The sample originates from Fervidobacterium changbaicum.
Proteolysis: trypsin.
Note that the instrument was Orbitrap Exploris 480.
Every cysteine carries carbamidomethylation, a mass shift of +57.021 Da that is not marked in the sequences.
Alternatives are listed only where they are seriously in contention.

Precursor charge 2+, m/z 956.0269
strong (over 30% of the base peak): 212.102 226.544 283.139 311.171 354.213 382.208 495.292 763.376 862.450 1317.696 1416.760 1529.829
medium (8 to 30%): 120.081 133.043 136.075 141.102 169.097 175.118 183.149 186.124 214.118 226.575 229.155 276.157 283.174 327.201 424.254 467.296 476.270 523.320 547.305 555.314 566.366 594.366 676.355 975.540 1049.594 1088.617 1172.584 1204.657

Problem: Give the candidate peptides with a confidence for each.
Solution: APNVLVNDIIVSEATVEK (very high)

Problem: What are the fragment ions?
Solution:
276.157  y2
476.270  y4
547.305  y5
676.355  y6
763.376  y7
862.450  y8
975.540  y9
1088.617  y10
1317.696  y12
1416.760  y13
1529.829  y14
169.097  b2
283.139  b3
382.208  b4
495.292  b5
594.366  b6
1049.594  b10
141.102  a2
354.213  a4
467.296  a5
566.366  a6
186.124  int(NV-CO)
212.102  int(PN)
214.118  int(NV)
311.171  int(PNV)
327.201  int(NVL)
424.254  int(PNVL)
523.320  int(PNVLV)

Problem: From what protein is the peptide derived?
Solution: 4Fe-4S dicluster domain-containing protein (CBS1_01710, A0ABX5QQC3), residues 628 to 645.

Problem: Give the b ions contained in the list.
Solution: b2, b3, b4, b5, b6 and b10.

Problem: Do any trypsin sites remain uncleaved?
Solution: None present.